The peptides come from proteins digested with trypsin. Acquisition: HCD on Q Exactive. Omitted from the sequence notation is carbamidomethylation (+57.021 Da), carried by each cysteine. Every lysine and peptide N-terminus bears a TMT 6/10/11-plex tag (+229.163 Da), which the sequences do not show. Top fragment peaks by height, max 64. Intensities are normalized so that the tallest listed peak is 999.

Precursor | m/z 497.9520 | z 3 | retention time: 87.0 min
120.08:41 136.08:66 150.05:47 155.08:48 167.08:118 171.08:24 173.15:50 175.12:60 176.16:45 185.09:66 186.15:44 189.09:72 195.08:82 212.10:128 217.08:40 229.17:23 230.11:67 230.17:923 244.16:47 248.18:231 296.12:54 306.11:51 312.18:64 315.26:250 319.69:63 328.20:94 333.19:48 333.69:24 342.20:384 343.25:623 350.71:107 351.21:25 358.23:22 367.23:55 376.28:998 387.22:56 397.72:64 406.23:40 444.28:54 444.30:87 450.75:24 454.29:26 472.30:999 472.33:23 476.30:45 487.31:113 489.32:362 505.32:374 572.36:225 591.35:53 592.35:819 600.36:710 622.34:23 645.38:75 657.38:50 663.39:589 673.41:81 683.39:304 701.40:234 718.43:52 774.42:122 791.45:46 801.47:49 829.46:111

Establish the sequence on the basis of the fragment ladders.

Precursor neutral mass is 1490.834 Da (m/z 497.9520, charge state 3+).

y ions read from the C-terminal end; the starting point is water plus a proton (19.018):
y1 376.28: +357.26 = K(+229.16)
y2 505.32: +129.04 = E
y3 592.35: +87.03 = S
y4 663.39: +71.04 = A
y5 791.45: +128.06 = Q
Taking the last y ion from MH+ leaves 700.39 = a gap (residues unknown)

Here is the b series, read from the N-terminus and starting from a proton (1.007):
b1 343.25: +342.24 = L/I with the terminal +229.16
b2 472.30: +129.05 = E
b3 600.36: +128.06 = Q
b4 701.40: +101.04 = T
b5 829.46: +128.06 = Q

The match is the peptide IEQTQASEK. Its calculated mass is 1490.835 Da. Note that the steps do not separate L from I.

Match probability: 99%
Peak assignments:
internal SE-CO: 189.09
internal QT-H2O: 212.10
internal SE: 217.08
internal QT: 230.11
cleaved tag: 230.17
y2-H2O^2: 244.16
a1: 315.26
b1: 343.25
y1: 376.28
y5-H2O^2: 387.22
a2: 444.30
b2-H2O: 454.29
b2: 472.30
y2-H2O: 487.31
y2: 505.32
a3: 572.36
y3: 592.35
b3: 600.36
y4-H2O: 645.38
y4: 663.39
a4: 673.41
b4-H2O: 683.39
b4: 701.40
y5-NH3: 774.42
y5: 791.45
a5: 801.47
b5: 829.46